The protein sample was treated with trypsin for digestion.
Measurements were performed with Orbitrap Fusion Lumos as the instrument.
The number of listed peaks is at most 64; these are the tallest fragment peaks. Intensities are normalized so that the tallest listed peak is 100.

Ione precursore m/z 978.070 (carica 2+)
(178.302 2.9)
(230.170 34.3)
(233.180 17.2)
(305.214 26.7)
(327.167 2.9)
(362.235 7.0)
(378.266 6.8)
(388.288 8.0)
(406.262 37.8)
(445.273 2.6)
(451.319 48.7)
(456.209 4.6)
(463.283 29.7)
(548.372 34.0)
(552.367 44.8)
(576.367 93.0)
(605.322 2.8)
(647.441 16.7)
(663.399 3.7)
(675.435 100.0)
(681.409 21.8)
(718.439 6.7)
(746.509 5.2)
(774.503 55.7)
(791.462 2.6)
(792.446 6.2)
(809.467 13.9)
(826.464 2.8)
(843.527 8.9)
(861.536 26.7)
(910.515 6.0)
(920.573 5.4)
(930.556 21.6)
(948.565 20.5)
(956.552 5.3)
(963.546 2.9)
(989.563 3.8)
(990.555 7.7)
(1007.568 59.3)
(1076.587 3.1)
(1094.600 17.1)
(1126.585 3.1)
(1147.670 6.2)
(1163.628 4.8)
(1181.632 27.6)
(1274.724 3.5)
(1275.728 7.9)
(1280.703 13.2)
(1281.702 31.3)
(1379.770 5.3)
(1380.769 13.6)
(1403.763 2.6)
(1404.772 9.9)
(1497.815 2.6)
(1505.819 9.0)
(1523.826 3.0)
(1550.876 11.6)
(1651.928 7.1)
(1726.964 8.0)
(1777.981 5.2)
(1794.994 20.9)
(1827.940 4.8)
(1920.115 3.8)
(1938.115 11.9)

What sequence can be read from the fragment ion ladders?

At charge 2+, a precursor m/z of 978.070 gives a neutral mass of 1954.125 Da.

y ions, from the C-terminus, starting at water plus a proton (19.018):
y1 451.319: +432.301 = K(+304.21)
y2 552.367: +101.048 = T
y3 681.409: +129.042 = E
y4 809.467: +128.058 = Q
y5 910.515: +101.048 = T
y6 1007.568: +97.053 = P
y7 1094.600: +87.032 = S
y8 1181.632: +87.032 = S
y9 1280.703: +99.071 = V
y10 1379.770: +99.067 = V
What remains between the final y ion and the whole peptide (MH+)? 575.36 = a stretch of undetermined residues

For the b series, read from the N-terminus and start from a proton (1.007):
b1 406.262: +405.255 = T with the terminal +304.21
b2 463.283: +57.021 = G
b3 576.367: +113.084 = L/I
b4 675.435: +99.068 = V
b5 774.503: +99.068 = V
b6 861.536: +87.033 = S
b7 948.565: +87.029 = S
b ion 1274.724: +326.159 = a stretch of undetermined residues
b ion 1403.763: +129.039 = E
Spacing between the final b ion and MH+ minus water: 533.36 = a mass that would fit K(+304.21) + T

The matched peptide is [+304.2071]-TGLVVSSPTQETK[+304.2071], calculated mass 1954.123 Da. The ladders do not distinguish L from I.

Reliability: 99%
Peak labels: 451.32 = y1+, 552.37 = y2+, 681.41 = y3+, 809.47 = y4+, 910.52 = y5+, 1007.57 = y6+, 1094.60 = y7+, 1181.63 = y8+, 1280.70 = y9+, 1379.77 = y10+, 406.26 = b1+, 463.28 = b2+, 576.37 = b3+, 675.44 = b4+, 774.50 = b5+, 861.54 = b6+, 948.57 = b7+, 1274.72 = b10+, 1403.76 = b11+, 663.40 = y3-H2O+, 791.46 = y4-H2O+, 792.45 = y4-NH3+, 989.56 = y6-H2O+, 1076.59 = y7-H2O+, 1163.63 = y8-H2O+, 445.27 = b2-H2O+, 843.53 = b6-H2O+, 930.56 = b7-H2O+, 378.27 = a1+, 548.37 = a3+, 647.44 = a4+, 746.51 = a5+, 920.57 = a7+, 327.17 = internal PTQ, 456.21 = internal PTQE, 305.21 = cleaved tag